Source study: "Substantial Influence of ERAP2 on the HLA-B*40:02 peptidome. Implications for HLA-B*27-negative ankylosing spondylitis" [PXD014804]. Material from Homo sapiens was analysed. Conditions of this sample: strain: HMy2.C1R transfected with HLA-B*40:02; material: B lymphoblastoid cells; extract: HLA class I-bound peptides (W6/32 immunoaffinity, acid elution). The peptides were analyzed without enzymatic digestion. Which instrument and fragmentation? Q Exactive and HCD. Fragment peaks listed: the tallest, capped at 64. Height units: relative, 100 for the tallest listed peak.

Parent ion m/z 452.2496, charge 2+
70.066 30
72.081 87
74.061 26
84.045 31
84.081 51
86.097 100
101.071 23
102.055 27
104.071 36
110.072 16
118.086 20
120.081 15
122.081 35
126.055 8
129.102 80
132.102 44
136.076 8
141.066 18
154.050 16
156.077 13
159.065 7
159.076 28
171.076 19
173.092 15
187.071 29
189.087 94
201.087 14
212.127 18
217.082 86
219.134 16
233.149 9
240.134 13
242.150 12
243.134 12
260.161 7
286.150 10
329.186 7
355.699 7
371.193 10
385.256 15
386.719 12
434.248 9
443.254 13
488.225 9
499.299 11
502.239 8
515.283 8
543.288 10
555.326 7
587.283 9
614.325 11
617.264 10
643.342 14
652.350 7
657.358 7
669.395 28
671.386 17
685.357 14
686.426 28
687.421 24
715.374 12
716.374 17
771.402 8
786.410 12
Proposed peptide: SELRQATV (very likely, 90%)
Formula: C37H66N12O14
Calculated mass: 902.4821 Da
Explained intensity: 40%
Cleavages seen: 4 of 7
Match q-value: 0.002
Residues whose order the peaks leave open: S1-E2, L3-Q5
Ions assigned: 86.097 imm. L/I; 189.087 a2; 72.081 imm. V; 217.082 b2; 84.045 imm. E-18; 102.055 imm. E; 74.061 imm. T; 687.421 y6; 101.071 imm. Q; 118.086 y1; 219.134 y2; 685.357 b6; 786.410 b7; 614.325 b5